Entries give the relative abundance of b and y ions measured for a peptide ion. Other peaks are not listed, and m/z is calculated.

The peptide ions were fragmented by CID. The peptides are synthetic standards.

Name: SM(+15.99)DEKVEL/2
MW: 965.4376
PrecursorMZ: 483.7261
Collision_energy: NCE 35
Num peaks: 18
235.075 27 b2
244.658 1 y4²⁺
261.145 12 y2
304.123 1 b5²⁺
309.179 1 y5²⁺
350.102 9 b3
353.657 1 b6²⁺
360.213 6 y3
366.692 1 y6²⁺
418.179 100 b7²⁺
440.210 11 y7²⁺
479.144 1 b4
488.308 1 y4
607.239 6 b5
617.350 12 y5
706.308 52 b6
732.377 76 y6
835.350 93 b7

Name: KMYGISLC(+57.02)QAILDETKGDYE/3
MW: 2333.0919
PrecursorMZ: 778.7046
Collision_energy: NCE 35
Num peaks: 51
260.143 1 b2
297.159 1 b5²⁺
306.137 1 y5²⁺
311.124 10 y2
397.217 1 b7²⁺
421.182 1 y7²⁺
423.206 1 b3
426.151 1 y3
477.233 1 b8²⁺
480.228 1 b4
483.172 5 y4
535.238 4 y9²⁺
541.262 1 b9²⁺
576.781 8 b10²⁺
591.780 5 y10²⁺
593.312 16 b5
611.267 14 y5
627.298 3 y11²⁺
633.323 18 b11²⁺
680.344 9 b6
689.865 26 b12²⁺
691.328 15 y12²⁺
712.315 12 y6
747.378 18 b13²⁺
771.343 1 y13²⁺
793.428 3 b7
811.899 9 b14²⁺
827.885 2 y14²⁺
841.357 10 y7
862.423 22 b15²⁺
871.401 8 y15²⁺
926.471 35 b16²⁺
927.943 10 y16²⁺
953.458 4 b8
956.384 34 y8
956.454 34 y17²⁺
1012.495 83 b18²⁺
1037.985 3 y18²⁺
1069.468 29 y9
1081.517 2 b9
1094.027 100 b19²⁺
1103.506 3 y19²⁺
1152.554 6 b10
1182.552 5 y10
1253.590 1 y11
1265.638 4 b11
1378.722 1 b12
1381.648 1 y12
1493.749 1 b13
1622.792 1 b14
1723.839 1 b15

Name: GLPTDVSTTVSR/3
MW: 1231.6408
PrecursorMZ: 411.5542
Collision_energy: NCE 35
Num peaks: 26
171.113 50 b2
175.119 10 y1
181.113 5 y3²⁺
231.637 15 y4²⁺
262.151 28 y2
268.166 4 b3
282.161 22 y5²⁺
325.677 16 y6²⁺
361.219 54 y3
369.213 13 b4
375.211 19 y7²⁺
432.725 2 y8²⁺
462.267 32 y4
483.249 4 y9²⁺
484.240 15 b5
531.775 100 y10²⁺
563.315 13 y5
583.309 5 b6
588.317 4 y11²⁺
650.347 4 y6
670.341 8 b7
749.415 6 y7
771.388 4 b8
864.442 1 y8
872.436 1 b9
971.504 1 b10

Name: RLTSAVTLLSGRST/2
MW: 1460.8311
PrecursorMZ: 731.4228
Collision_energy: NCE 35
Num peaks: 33
207.098 1 y2
270.192 3 b2
363.199 2 y3
365.216 1 b7²⁺
367.214 1 y7²⁺
371.240 4 b3
420.220 4 y4
421.758 2 b8²⁺
458.272 4 b4
467.272 3 y9²⁺
478.300 2 b9²⁺
507.252 10 y5
521.816 1 b10²⁺
529.309 11 b5
546.306 1 y11²⁺
550.327 4 b11²⁺
620.336 17 y6
628.378 100 b6
653.372 8 y13²⁺
671.894 95 b13²⁺
733.420 1 y7
834.468 17 y8
842.509 40 b8
933.536 12 y9
955.594 53 b9
1004.573 10 y10
1042.625 20 b10
1091.605 11 y11
1099.647 15 b11
1192.653 22 y12
1255.748 1 b12
1305.737 22 y13
1342.780 1 b13

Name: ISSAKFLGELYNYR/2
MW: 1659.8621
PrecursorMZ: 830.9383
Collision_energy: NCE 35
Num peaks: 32
288.155 2 b3
338.182 5 y2
359.193 5 b4
374.224 3 b7²⁺
452.225 11 y3
467.256 1 b9²⁺
487.287 8 b5
514.264 1 y8²⁺
605.329 1 b11²⁺
615.289 24 y4
634.356 27 b6
651.846 19 y10²⁺
662.351 1 b12²⁺
687.364 8 y11²⁺
728.373 32 y5
730.880 23 y12²⁺
747.440 39 b7
774.396 25 y13²⁺
804.461 12 b8
857.415 17 y6
914.437 97 y7
933.504 13 b9
1027.521 73 y8
1046.588 13 b10
1174.589 100 y9
1209.651 7 b11
1302.684 10 y10
1323.694 3 b12
1373.721 2 y11
1460.753 2 y12
1486.758 3 b13
1547.785 1 y13

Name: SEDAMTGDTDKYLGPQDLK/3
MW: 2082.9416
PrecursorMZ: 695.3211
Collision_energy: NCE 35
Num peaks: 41
217.082 4 b2
252.145 1 y4²⁺
260.197 3 y2
300.671 1 y5²⁺
329.182 1 y6²⁺
332.109 5 b3
375.224 1 y3
385.724 2 y7²⁺
403.146 3 b4
467.256 1 y8²⁺
503.282 1 y4
531.303 2 y9²⁺
534.186 4 b5
576.230 1 b11²⁺
588.817 1 y10²⁺
600.335 10 y5
635.234 4 b6
639.340 2 y11²⁺
657.357 33 y6
714.303 6 b13²⁺
725.365 18 y13²⁺
742.814 6 b14²⁺
770.441 7 y7
775.888 33 y14²⁺
807.283 2 b8
841.409 28 y15²⁺
855.370 1 b16²⁺
876.927 15 y16²⁺
908.330 1 b9
912.883 4 b17²⁺
933.504 2 y8
934.441 100 y17²⁺
998.962 1 y18²⁺
1023.357 1 b10
1061.599 1 y9
1151.452 1 b11
1314.515 2 b12
1392.701 1 y12
1427.599 1 b13
1484.621 1 b14
1581.674 1 b15

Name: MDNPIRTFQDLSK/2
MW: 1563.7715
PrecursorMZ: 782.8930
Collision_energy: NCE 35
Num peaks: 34
234.145 4 y2
247.075 1 b2
347.229 17 y3
361.118 2 b3
364.181 1 b6²⁺
369.195 1 y6²⁺
414.705 1 b7²⁺
458.170 1 b4
462.256 6 y4
488.239 1 b8²⁺
552.269 1 b9²⁺
554.311 2 y9²⁺
571.254 1 b5
590.314 3 y5
602.838 15 y10²⁺
609.782 5 b10²⁺
659.859 100 y11²⁺
666.324 3 b11²⁺
709.840 3 b12²⁺
717.373 5 y12²⁺
727.356 9 b6
737.383 4 y6
828.403 3 b7
838.430 6 y7
975.472 6 b8
994.532 5 y8
1103.530 9 b9
1107.616 1 y9
1204.668 3 y10
1218.557 38 b10
1318.711 1 y11
1331.641 19 b11
1418.673 10 b12
1433.738 1 y12

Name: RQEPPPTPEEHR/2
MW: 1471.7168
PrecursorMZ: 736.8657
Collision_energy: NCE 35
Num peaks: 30
285.167 8 b2
312.178 27 y2
384.685 1 y6²⁺
414.210 55 b3
433.212 1 y7²⁺
441.220 12 y3
452.238 1 b8²⁺
481.738 1 y8²⁺
511.262 2 b4
516.759 1 b9²⁺
530.265 3 y9²⁺
570.263 1 y4
581.280 1 b10²⁺
594.786 1 y10²⁺
608.315 3 b5
649.810 6 b11²⁺
658.815 4 y11²⁺
667.316 5 y5
705.368 5 b6
768.363 1 y6
806.416 7 b7
865.416 4 y7
903.468 2 b8
962.469 2 y8
1032.511 18 b9
1059.522 100 y9
1161.553 40 b10
1188.564 2 y10
1298.612 21 b11
1316.623 6 y11

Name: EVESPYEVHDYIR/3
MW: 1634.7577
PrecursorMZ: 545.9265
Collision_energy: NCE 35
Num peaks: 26
175.119 1 y1
229.118 2 b2
283.650 1 y4²⁺
288.203 1 y2
352.180 1 y5²⁺
358.161 1 b3
401.714 1 y6²⁺
445.193 1 b4
451.266 1 y3
542.246 1 b5
547.767 1 y8²⁺
566.293 1 y4
593.257 1 b10²⁺
596.293 100 y9²⁺
639.809 71 y10²⁺
674.788 1 b11²⁺
703.352 2 y5
704.331 27 y11²⁺
705.309 28 b6
731.330 1 b12²⁺
753.865 1 y12²⁺
802.421 1 y6
834.352 1 b7
931.463 1 y7
933.420 1 b8
1094.526 1 y8

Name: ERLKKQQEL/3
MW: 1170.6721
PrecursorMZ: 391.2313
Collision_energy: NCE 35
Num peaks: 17
132.102 11 y1
261.145 2 y2
286.151 1 b2
323.182 1 y5²⁺
328.216 5 b5²⁺
392.245 1 b6²⁺
399.235 1 b3
443.771 2 y7²⁺
456.275 25 b7²⁺
517.262 1 y4
520.796 100 b8²⁺
521.822 15 y8²⁺
527.330 5 b4
645.357 3 y5
655.425 2 b5
773.452 1 y6
783.484 1 b6